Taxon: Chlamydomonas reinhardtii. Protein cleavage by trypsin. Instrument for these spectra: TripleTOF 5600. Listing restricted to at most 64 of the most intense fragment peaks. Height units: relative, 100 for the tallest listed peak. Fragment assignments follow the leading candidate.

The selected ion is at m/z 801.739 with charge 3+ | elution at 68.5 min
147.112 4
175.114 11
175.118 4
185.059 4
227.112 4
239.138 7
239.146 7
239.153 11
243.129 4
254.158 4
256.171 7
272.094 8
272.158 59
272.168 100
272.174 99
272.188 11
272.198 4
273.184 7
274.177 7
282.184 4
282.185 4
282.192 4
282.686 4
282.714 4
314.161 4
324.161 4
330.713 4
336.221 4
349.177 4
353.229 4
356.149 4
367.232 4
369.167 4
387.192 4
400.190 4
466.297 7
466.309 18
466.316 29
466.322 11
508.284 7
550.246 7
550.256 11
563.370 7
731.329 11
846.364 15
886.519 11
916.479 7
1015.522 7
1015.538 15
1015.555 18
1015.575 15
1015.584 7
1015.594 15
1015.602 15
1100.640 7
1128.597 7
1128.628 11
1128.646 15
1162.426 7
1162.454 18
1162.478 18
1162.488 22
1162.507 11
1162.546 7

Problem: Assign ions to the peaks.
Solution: y1 at 175.118, y2 at 272.174, y3 at 387.192, y7 at 731.329, y8 at 846.364, y12 at 1162.454, b3 at 353.229, b4 at 466.316, b5 at 563.370, b5(2+) at 282.185, b6(2+) at 330.713, b8 at 886.519, b9 at 1015.555, b9(2+) at 508.284, b10 at 1128.646, b2-NH3 at 239.153, b5-H2O(2+) at 273.184, a10 at 1100.640

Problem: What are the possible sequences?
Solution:
1. VRPLPPPEELLGDGSDGTADDPR | very high, 99%